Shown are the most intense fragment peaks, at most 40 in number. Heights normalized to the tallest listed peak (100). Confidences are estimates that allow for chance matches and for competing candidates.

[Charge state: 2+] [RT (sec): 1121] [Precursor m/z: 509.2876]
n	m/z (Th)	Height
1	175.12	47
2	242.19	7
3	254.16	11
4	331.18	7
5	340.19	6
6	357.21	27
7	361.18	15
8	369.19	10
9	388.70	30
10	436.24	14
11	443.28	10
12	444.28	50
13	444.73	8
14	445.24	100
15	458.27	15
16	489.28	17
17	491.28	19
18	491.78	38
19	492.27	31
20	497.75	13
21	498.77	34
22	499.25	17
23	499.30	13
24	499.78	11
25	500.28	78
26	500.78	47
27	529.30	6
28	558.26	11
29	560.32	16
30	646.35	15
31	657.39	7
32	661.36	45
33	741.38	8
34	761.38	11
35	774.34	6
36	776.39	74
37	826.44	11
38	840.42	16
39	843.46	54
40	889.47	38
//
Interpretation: KIDTAKADR
Match confidence: 0.99
PTMs: none
Calculated mass: 1016.5615 Da
Error: -0.8 ppm
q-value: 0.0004
Annotation: {"175.12": "y1", "361.18": "y3", "489.28": "y4", "560.32": "y5", "661.36": "y6", "331.18": "y6^2", "776.39": "y7", "388.70": "y7^2", "889.47": "y8", "445.24": "y8^2", "242.19": "b2", "357.21": "b3", "529.30": "b5", "657.39": "b6", "843.46": "b8", "436.24": "y8-H2O^2", "340.19": "b3-NH3", "826.44": "b8-NH3", "500.28": "parent-H2O^2", "500.78": "parent-NH3^2"}

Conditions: Conditions of this sample: organism: acid mine drainage microbial community; material: biofilm; time: time point 0; setting: laboratory bioreactor, 40 °C, aerobic. The protease used was trypsin. Precursors were fragmented using CID; instrument: LTQ Orbitrap Velos.